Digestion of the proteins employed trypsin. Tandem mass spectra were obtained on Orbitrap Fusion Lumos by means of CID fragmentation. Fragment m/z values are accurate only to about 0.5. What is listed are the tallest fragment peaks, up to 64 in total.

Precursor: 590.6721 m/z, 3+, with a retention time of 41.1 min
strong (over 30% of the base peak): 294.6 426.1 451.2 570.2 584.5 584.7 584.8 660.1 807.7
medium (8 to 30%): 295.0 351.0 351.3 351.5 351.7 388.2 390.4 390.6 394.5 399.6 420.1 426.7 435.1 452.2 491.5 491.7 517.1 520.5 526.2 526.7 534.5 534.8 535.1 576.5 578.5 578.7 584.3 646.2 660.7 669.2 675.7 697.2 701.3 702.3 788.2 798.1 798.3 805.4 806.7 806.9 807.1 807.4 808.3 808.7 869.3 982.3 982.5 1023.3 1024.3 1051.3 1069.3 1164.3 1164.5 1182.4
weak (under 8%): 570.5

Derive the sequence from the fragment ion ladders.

The precursor, m/z 590.6721 with charge state 3+, has neutral mass 1768.994 Da.

y series, C-terminal residue first, counted from water plus a proton (19.018):
y1 451.2: +432.2 = K(+304.21)
y3 701.3: +250.1 = a gap that may be C + F, or C + M(+15.99), or H + L/I, or S + Y (this step gives no order)
y4 788.2: +86.9 = S
Going from the last y ion to the whole peptide (MH+): 981.8 = a gap that this step does not resolve

The b ladder begins at 1.007 (a proton) and is read from the N-terminus:
b1 420.1: +419.1 = D with the terminal +304.21
b3 697.2: +277.1 = a gap that may be N + Y (this step gives no order)
b4 798.1: +100.9 = T
b5 869.3: +71.2 = A
b6 982.5: +113.2 = L/I
b7 1069.3: +86.8 = S
b8 1182.4: +113.1 = L/I
MH+ - H2O - last b ion: 569.6 = a gap that may be H + K(+304.21) (this step gives no order)

Between the cleavages of b 1182.4 and y 451.2, by the precursor mass: 137.4 = H

Sequence with mass gaps: (+304.21)-D(277.1 Da)TALSLHK(+304.21). L stands for leucine or isoleucine, which have the same mass.

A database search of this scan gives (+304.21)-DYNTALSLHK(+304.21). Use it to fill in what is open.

277.1 = YN (calculated 277.106)
Peptide mass: 1768.997 Da (calculated).

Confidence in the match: 0.99
Fragment matches:
  451.2 y1
  294.6 y2²⁺
  701.3 y3
  351.3 y3²⁺
  788.2 y4
  675.7 y9²⁺
  420.1 b1
  697.2 b3
  798.1 b4
  869.3 b5
  435.1 b5²⁺
  982.5 b6
  491.7 b6²⁺
  1069.3 b7
  535.1 b7²⁺
  1182.4 b8
  660.1 b9²⁺
  570.2 y2-H2O
  426.1 b5-H2O²⁺
  669.2 a3
  584.5 precursor-H2O³⁺
  452.2 y1 13C